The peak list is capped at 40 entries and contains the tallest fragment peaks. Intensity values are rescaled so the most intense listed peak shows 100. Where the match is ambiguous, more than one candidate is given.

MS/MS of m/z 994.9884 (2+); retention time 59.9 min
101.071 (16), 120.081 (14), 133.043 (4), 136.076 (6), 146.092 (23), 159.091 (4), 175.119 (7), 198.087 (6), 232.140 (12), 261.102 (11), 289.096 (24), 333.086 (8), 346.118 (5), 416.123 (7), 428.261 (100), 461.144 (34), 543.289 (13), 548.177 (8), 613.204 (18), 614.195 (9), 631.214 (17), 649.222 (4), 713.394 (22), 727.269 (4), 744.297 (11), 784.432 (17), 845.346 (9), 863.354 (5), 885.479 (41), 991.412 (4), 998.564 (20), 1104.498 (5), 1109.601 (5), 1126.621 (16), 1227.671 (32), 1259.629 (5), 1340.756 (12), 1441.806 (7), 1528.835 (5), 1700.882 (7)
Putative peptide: [+57.0215]-AC[+57.0215]GDSTLTQITAGLDPVGR [fairly high, 85%]
PTMs: carbamidomethylation on the N-terminus and carbamidomethylation on C2
Chemical formula: C81H137N25O31S
Mass error: -0.5 ppm
Matched intensity: 83%
Measured neutral mass: 1987.962 Da
Residues whose order the peaks leave open: A1-C2, G13-L14, P16-V17
Peak labels:
m/z 175.119: y1
m/z 232.140: y2
m/z 428.261: y4
m/z 543.289: y5
m/z 713.394: y7
m/z 784.432: y8
m/z 885.479: y9
m/z 998.564: y10
m/z 1126.621: y11
m/z 1227.671: y12
m/z 1340.756: y13
m/z 1441.806: y14
m/z 1528.835: y15
m/z 1700.882: y17
m/z 289.096: b2
m/z 346.118: b3
m/z 461.144: b4
m/z 548.177: b5
m/z 649.222: b6
m/z 863.354: b8
m/z 991.412: b9
m/z 1104.498: b10
m/z 1109.601: y11-NH3
m/z 631.214: b6-H2O
m/z 744.297: b7-H2O
m/z 845.346: b8-H2O
m/z 101.071: a1
m/z 261.102: a2
m/z 333.086: int C[+57.0215]GD
m/z 133.043: immonium C(cam)

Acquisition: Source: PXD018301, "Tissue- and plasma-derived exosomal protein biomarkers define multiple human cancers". The study covers Homo sapiens and Mus musculus. Recorded for this sample: strain: 4T1 (breast cancer cell line); material: exosomes from cell culture supernatant; extract: sequential ultracentrifugation, tryptic digest. Protease: trypsin. MS/MS fragmentation: HCD.